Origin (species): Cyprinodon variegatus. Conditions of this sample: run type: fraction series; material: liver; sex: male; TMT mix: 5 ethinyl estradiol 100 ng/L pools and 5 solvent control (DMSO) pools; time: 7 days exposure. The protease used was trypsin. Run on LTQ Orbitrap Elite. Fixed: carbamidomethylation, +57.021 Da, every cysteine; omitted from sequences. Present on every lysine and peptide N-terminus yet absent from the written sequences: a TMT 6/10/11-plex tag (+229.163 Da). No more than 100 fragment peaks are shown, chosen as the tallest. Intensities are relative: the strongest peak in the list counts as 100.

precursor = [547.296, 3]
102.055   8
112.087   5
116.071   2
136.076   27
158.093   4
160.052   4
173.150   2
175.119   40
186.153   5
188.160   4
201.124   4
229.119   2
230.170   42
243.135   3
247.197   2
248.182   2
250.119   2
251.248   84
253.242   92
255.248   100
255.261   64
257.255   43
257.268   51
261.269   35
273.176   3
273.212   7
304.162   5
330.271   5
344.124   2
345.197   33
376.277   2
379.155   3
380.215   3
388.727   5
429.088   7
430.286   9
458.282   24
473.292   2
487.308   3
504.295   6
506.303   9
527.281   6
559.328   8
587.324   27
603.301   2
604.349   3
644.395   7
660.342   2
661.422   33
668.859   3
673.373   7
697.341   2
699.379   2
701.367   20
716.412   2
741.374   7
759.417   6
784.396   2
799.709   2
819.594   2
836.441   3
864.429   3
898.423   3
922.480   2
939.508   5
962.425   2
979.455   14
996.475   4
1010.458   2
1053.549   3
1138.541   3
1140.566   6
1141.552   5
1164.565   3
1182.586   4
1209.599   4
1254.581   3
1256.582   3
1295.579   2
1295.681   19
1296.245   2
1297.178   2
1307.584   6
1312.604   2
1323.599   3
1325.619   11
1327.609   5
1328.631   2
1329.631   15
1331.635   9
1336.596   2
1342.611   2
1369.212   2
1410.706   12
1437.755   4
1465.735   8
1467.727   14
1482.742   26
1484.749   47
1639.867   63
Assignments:
mz,ion
102.055,imm(E)
112.087,imm(R-NH3)
136.076,imm(Y)
158.093,y1-NH3
175.119,y1
230.170,intact tag
304.162,y2
345.197,b1
380.215,y4-NH3++
388.727,y4++
430.286,a2
458.282,b2
527.281,y6++
559.328,a3
587.324,b3
644.395,y3-NH3
660.342,b7-NH3++
661.422,y3
668.859,b7++
673.373,a4
701.367,b4
759.417,y4-NH3
836.441,a5
864.429,b5
922.480,y5-NH3
939.508,y5
962.425,b6-NH3
979.455,b6
1053.549,y6
1182.586,y7
1295.681,y8
1639.867,precursor
Proposed peptide: DLENYDKER
Match confidence: almost certain, 99%
Monoisotopic mass: 1638.8619 Da
Explained intensity: 36%
Backbone bonds with an ion: 8 of 8
Protein match: Nucleobindin 2 (A0A3Q2E7I9)
Taxon: Cyprinodon variegatus
Residues whose order the peaks leave open: none